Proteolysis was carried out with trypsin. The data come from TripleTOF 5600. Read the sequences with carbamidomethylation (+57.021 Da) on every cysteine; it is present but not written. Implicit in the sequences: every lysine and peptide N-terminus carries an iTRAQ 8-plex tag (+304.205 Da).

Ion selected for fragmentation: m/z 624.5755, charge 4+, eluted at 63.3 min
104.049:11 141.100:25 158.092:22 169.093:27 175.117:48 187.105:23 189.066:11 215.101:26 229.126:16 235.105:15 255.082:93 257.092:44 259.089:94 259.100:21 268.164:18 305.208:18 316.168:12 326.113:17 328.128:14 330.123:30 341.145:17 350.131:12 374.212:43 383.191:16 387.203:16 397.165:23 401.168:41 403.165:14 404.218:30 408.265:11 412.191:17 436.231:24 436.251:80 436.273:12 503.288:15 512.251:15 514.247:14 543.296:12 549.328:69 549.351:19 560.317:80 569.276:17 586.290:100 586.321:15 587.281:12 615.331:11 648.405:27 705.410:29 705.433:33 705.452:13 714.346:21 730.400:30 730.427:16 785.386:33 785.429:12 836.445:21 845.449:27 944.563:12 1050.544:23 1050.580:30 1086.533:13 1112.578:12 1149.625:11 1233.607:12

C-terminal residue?
Arginine, written R.

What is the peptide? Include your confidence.
MLVGMVDVIFSDVAQPDQAR - 99%

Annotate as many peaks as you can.
104.05 -> M immonium | 158.09 -> y1-NH3 | 175.12 -> y1 | 229.13 -> y2-NH3 | 305.21 -> cleaved tag | 341.15 -> internal QPD | 350.13 -> internal FSD | 374.21 -> y3 | 387.20 -> internal VGMV | 403.17 -> internal GMVD | 408.27 -> a1 | 436.25 -> b1 | 549.33 -> b2 | 569.28 -> y5-NH3 | 586.29 -> y5 | 648.41 -> b3 | 705.43 -> b4 | 714.35 -> y6 | 785.39 -> y7 | 1050.58 -> b7 | 1086.53 -> y10 | 1149.63 -> b8 | 1233.61 -> y11

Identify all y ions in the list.
y1, y3, y5, y6, y7, y10 and y11.

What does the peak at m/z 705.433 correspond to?
Ion: b4. m/z: 705.433. Corresponds to the first 4 residues (MLVG), charge 1+.

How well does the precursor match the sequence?
A theoretical m/z of 624.5789 puts the error at -5.5 ppm.

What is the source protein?
Mediator of RNA polymerase II transcription subunit 36a (Ahy_A03g016818, A0A445E4F1), residues 211 to 230 (other genes whose proteins hold it: 2).